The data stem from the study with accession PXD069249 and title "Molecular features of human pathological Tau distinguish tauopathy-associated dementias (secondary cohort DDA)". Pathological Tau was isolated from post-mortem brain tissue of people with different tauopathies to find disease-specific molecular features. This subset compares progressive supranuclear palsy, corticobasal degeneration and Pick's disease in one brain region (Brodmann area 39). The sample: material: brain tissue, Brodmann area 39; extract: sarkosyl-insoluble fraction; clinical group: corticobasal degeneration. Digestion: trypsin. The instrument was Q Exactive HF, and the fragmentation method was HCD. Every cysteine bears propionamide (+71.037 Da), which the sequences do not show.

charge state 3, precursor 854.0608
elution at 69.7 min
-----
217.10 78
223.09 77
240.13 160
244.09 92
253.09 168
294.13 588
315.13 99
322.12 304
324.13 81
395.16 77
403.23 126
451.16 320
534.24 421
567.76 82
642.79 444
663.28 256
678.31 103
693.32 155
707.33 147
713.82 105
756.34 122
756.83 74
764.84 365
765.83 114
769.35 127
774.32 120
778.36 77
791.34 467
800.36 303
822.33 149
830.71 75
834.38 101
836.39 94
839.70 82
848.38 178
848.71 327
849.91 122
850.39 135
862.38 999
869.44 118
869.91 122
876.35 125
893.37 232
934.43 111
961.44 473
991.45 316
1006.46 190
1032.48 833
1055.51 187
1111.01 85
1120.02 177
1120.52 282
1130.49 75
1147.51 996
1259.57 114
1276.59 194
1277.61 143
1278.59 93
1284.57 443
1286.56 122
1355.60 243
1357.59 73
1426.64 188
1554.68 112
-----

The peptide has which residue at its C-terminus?
R (arginine).

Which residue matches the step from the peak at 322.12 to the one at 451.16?
The residue mass of glutamate (E) is 129.04, which matches the gap of 129.04.

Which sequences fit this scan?
CFEKNEAIQAAHDAVAQEGQCR - very strong, 99%

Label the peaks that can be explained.
244.09 int. NE
253.09 int. HD
294.13 a2
315.13 int. NEA
322.12 b2
324.13 int. AHD
395.16 int. AAHD
451.16 b3
534.24 y4
567.76 b9++
642.79 y11++
663.28 y5
678.31 y12++
707.33 b12++
713.82 y13++
764.84 b13++
774.32 y6-NH3
791.34 y6
800.36 b14++
848.38 p-NH3+++
848.71 p-NH3+++ 13C
862.38 y7
869.91 y16++
876.35 b7-NH3
893.37 b7
934.43 y17++
961.44 y8
991.45 y18++
1006.46 b8
1032.48 y9
1055.51 y19++
1111.01 y20-H2O++
1120.02 y20++
1120.52 y20++ 13C
1130.49 y10-NH3
1147.51 y10
1259.57 b11-NH3
1276.59 b11
1284.57 y11
1355.60 y12
1426.64 y13

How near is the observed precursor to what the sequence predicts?
The deviation from the calculated m/z of 854.0604 is +0.4 ppm.

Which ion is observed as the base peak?
The annotation at m/z 862.38 is y7, which stands for the last 7 residues (AQEGQCR), charge 1+.

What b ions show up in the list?
b2, b3, b7, b8, b9, b11, b12, b13 and b14.